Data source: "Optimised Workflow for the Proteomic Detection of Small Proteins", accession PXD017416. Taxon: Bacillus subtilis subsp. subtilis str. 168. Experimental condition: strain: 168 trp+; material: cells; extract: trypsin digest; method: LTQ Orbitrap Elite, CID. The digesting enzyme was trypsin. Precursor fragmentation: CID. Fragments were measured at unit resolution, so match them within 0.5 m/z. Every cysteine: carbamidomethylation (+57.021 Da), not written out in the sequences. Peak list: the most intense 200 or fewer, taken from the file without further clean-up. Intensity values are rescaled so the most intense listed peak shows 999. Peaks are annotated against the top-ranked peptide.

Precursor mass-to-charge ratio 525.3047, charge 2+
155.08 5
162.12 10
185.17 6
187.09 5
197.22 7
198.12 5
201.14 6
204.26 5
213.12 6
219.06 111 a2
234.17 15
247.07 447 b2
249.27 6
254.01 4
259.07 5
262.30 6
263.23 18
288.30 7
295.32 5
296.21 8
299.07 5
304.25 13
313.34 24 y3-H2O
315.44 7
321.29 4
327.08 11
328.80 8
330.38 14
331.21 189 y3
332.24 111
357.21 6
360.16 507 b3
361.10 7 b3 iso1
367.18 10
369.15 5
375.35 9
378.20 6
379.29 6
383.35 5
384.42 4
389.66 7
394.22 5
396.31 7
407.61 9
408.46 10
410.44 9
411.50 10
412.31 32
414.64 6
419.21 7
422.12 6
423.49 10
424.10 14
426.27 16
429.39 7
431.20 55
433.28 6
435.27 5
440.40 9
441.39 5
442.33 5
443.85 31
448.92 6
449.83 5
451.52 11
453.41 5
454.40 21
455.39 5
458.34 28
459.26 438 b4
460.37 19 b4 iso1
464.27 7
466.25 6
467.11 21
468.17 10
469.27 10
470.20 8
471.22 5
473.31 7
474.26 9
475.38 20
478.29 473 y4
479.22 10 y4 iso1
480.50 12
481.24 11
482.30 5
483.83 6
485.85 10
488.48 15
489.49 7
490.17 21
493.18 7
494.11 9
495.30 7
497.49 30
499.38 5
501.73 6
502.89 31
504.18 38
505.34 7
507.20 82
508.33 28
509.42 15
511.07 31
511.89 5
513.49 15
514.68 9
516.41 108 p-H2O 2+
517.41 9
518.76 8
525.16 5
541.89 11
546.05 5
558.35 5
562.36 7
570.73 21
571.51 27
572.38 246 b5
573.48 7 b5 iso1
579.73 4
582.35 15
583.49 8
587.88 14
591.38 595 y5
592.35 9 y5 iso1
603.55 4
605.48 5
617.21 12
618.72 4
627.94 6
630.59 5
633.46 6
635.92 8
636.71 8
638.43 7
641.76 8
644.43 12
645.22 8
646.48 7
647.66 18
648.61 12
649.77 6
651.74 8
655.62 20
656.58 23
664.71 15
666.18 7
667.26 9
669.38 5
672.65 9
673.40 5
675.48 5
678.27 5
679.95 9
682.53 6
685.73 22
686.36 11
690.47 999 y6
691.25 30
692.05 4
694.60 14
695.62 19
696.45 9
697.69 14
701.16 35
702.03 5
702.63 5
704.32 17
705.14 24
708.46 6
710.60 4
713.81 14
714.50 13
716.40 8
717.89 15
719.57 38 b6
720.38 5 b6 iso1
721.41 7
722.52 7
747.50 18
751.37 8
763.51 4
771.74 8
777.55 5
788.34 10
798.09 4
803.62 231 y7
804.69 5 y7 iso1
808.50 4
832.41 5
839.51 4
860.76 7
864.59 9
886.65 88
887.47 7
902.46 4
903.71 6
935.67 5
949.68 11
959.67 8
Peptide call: [Delta:H(2)C(2)]-YGIVLFPSK (0.85)
Calculated mass: 1048.5957 Da; Precursor error: -0.8 ppm; Matched intensity: 68%; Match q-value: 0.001; Stretches of unproven order: Y1-G2, P7-K9